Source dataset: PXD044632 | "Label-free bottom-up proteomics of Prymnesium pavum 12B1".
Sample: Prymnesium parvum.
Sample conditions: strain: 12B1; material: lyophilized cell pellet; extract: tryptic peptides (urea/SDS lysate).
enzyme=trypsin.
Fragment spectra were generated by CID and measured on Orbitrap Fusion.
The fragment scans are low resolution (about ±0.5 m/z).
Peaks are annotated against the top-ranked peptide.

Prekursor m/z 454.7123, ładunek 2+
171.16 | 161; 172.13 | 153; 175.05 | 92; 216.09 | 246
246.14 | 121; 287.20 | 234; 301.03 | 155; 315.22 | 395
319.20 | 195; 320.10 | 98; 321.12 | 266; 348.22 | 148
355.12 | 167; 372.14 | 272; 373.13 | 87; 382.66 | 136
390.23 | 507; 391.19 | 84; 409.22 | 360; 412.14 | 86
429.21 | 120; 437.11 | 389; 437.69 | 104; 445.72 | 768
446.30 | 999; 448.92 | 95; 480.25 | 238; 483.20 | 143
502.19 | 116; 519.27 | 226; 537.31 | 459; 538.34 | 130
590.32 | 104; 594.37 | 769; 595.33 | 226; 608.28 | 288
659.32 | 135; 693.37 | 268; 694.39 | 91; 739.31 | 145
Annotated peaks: 175.05 = y1; 319.20 = y3; 390.23 = y4; 537.31 = y5; 608.28 = y6; 172.13 = b2; 372.14 = b4; 519.27 = b5; 590.32 = b6; 355.12 = b4-NH3; 502.19 = b5-NH3; 659.32 = b7-H2O; 445.72 = prec-H2O++; 373.13 = b4 iso1; 391.19 = y4 iso1; 538.34 = y5 iso1
Putative peptide: GNEAFASGR - 99%
Modified residues: none
Formula: C37H57N13O14
Observed mass: 907.410 Da
Order not shown by the fragments: G1-N2, S7-G8